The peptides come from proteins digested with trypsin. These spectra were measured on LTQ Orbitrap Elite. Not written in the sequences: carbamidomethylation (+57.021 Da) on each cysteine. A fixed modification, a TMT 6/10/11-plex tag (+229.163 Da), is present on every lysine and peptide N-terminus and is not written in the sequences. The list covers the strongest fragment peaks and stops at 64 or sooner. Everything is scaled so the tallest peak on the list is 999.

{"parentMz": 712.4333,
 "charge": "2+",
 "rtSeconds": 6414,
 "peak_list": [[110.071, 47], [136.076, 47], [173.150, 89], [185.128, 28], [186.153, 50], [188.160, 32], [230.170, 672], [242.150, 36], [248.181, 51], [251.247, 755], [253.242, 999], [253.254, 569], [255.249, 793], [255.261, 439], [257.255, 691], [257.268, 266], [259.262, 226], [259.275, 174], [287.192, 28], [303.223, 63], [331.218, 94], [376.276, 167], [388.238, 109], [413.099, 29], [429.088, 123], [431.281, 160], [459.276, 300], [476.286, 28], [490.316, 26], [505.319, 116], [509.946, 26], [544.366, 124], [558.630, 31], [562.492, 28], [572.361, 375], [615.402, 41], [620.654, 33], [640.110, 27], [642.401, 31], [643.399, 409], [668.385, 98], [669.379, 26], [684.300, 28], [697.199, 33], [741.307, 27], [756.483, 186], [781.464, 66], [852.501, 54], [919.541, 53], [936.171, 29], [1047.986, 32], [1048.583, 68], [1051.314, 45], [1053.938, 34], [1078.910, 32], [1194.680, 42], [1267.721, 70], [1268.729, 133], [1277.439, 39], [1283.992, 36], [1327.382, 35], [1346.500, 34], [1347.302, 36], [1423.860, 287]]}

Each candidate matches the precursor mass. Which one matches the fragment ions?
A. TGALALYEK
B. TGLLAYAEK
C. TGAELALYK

Best fit: A

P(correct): 0.99
Explained peaks: immonium Y (136.076), whole tag (230.170), GAL internal (242.150), a1 (303.223), b1 (331.218), y1 (376.276), b2 (388.238), a3 (431.281), b3 (459.276), y2 (505.319), a4 (544.366), b4 (572.361), a5 (615.402), b5 (643.399), y3 (668.385), b6 (756.483), y4 (781.464), y5 (852.501), b7 (919.541), b8 (1048.583), p (1423.860)